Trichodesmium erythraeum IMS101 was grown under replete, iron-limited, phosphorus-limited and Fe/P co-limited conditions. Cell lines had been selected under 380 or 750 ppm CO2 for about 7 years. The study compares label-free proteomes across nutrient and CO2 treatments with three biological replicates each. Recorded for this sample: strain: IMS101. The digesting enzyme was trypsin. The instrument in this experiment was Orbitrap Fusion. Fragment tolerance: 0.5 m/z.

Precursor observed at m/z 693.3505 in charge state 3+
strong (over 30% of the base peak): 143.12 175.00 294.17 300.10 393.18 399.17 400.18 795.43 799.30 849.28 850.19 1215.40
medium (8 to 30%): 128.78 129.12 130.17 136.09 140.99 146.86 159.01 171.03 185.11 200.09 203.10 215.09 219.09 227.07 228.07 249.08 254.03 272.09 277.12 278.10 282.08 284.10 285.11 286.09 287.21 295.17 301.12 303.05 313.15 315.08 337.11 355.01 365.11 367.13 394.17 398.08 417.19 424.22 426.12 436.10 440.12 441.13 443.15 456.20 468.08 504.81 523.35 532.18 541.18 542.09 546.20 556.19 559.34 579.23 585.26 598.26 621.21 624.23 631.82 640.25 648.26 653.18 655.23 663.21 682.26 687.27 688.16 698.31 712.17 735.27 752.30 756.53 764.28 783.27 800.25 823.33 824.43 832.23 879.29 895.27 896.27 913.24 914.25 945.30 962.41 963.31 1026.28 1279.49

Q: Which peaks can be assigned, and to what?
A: 143.12 -> a2 or b3++, 171.03 -> b2, 175.00 -> y1, 285.11 -> b3, 398.08 -> b4, 598.26 -> y4, 640.25 -> y11++ or b13++, 687.27 -> prec-H2O+++, 712.17 -> y5, 799.30 -> b8 or y6, 895.27 -> y7-H2O, 913.24 -> y7, 914.25 -> y7 isotope, 1026.28 -> y8, 1279.49 -> y11

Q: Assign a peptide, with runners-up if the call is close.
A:
- GINISSVQPGVINSNFM[+15.9949]ER	high

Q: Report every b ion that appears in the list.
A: b2, b3 and b4.

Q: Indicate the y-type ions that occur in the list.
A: y1, y4, y5, y7, y8 and y11.

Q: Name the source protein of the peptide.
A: Short-chain dehydrogenase/reductase SDR (Tery_3453, Q10YX9), residues 173 to 191.

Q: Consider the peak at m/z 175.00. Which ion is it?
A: Identity of m/z 175.00: y1 - the last residue (R), charge 1+.